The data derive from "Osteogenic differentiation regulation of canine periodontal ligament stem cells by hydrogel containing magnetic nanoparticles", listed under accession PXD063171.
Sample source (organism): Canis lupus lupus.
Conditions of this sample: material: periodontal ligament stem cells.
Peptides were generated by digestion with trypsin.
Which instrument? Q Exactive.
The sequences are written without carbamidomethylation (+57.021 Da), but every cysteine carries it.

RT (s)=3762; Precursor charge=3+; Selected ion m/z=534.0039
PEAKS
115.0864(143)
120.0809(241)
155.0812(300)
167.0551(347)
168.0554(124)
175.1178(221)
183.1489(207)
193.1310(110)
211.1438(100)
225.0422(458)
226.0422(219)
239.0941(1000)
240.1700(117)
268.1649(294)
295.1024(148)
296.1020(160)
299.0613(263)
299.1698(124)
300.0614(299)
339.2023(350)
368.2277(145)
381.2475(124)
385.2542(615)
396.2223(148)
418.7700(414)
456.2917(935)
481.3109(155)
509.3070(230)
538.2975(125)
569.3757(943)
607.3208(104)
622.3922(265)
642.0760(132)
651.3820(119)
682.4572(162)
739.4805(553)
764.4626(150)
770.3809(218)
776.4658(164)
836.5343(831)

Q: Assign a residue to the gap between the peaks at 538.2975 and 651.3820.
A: A difference of 113.0845 is observed; it matches leucine or isoleucine (L/I), residue mass 113.0841.

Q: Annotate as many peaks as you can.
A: y1 +R (175.12), y3 +PL (385.25), y3²⁺ (193.13), y4 +A (456.29), y5 +L (569.38), y6 +L (682.46), y7 +G (739.48), y8 +P (836.53), y8²⁺ (418.77), b6 (538.30), b7 +L (651.38), b8 +L (764.46), y3-NH3 (368.23), a2 (115.09), int. PG (155.08), int. PL-CO (183.15), int. PL (211.14), int. LPG (268.16), int. LQG (299.17), int. PLQ (339.20), int. GLLP (381.25), int. PLQG (396.22), int. PLQGL (509.31), int. PLQGLL (622.39)

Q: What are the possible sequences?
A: AAPLQGLLPGLLAPLR
Confidence: 99%
Lower-ranked matches: nothing close

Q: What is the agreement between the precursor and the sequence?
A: The error is +1.7 ppm, given a calculated m/z of 534.0030.

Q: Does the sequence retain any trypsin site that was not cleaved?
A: The peptide contains none.

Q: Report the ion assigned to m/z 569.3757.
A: That's y5 at m/z 569.3757, in other words the last 5 residues (LAPLR), charge 1+.

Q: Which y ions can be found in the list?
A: y1, y3, y4, y5, y6, y7 and y8.